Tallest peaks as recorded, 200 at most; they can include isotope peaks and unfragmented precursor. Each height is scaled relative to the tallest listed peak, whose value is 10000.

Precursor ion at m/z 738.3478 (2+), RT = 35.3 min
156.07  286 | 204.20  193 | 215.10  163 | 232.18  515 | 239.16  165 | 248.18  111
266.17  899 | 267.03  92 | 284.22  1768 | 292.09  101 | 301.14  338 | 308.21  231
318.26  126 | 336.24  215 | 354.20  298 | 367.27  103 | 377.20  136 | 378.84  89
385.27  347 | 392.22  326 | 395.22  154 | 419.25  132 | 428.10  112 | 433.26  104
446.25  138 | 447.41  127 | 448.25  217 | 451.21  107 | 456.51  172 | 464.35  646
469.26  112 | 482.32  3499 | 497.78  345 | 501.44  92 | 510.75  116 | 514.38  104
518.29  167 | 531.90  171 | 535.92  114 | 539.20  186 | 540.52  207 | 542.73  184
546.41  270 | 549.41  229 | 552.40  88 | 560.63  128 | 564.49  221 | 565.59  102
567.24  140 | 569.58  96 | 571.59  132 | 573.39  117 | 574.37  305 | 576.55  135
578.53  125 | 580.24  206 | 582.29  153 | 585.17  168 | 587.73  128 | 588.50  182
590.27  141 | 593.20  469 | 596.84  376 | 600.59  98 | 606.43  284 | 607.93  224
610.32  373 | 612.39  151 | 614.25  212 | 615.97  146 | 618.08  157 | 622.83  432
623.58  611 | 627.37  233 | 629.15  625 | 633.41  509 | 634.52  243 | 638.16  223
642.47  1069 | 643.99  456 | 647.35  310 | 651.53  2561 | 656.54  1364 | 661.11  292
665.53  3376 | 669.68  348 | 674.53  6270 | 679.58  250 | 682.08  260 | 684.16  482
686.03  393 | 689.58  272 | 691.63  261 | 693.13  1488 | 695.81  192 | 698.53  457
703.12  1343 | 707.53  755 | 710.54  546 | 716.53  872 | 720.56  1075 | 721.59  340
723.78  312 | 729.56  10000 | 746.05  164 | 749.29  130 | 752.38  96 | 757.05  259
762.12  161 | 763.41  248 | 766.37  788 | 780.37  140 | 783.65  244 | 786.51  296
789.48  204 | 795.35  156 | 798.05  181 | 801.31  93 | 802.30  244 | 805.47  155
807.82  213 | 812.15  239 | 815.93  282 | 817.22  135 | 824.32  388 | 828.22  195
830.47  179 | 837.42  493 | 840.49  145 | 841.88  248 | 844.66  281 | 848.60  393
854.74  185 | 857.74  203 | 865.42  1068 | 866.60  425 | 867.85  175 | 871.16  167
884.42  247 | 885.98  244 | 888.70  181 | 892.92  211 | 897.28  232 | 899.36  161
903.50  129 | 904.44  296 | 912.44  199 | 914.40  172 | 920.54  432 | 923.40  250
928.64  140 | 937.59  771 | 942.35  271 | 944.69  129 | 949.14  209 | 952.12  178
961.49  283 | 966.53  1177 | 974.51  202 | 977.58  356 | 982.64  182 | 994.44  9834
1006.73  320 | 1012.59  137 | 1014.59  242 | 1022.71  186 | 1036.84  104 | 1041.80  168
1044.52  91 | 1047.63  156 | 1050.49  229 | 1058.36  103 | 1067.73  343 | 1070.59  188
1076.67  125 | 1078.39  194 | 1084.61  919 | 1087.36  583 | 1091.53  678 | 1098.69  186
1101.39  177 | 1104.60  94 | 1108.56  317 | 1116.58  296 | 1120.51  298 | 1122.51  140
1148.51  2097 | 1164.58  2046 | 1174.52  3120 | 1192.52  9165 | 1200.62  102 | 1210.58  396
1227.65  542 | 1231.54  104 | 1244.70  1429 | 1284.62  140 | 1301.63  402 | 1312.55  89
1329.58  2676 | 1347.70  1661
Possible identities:
1. AC(+57.02)C(+57.02)FARVEPTHK (confident, 99%)
Calculated mass: 1474.6809 Da
Precursor mass error: +0.1 ppm
Share of listed intensity explained: 52%
Taxon: Pogona vitticeps
Stretches of unproven order: none
Fragment annotation:
284.22	y2
385.27	y3
482.32	y4
937.59	y8
1084.61	y9
1244.70	y10
703.12	y11 2+
232.18	b2
392.22	b3
610.32	b5
766.37	b6
865.42	b7
994.44	b8
1091.53	b9
1192.52	b10
1329.58	b11
665.53	b11 2+
266.17	y2-H2O
464.35	y4-H2O
848.60	y7-H2O
920.54	y8-NH3
1227.65	y10-NH3
1174.52	b10-H2O
837.42	a7
966.53	a8
1164.58	a10
1301.63	a11
729.56	p-H2O 2+

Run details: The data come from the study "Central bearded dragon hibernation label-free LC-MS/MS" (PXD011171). This one is from Pogona vitticeps. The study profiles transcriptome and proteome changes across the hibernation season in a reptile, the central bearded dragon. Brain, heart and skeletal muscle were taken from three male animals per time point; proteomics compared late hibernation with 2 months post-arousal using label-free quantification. Protein digestion was performed with trypsin. Data acquired on Orbitrap Fusion Lumos. Low-resolution MS/MS; allow 0.5 m/z on fragment masses.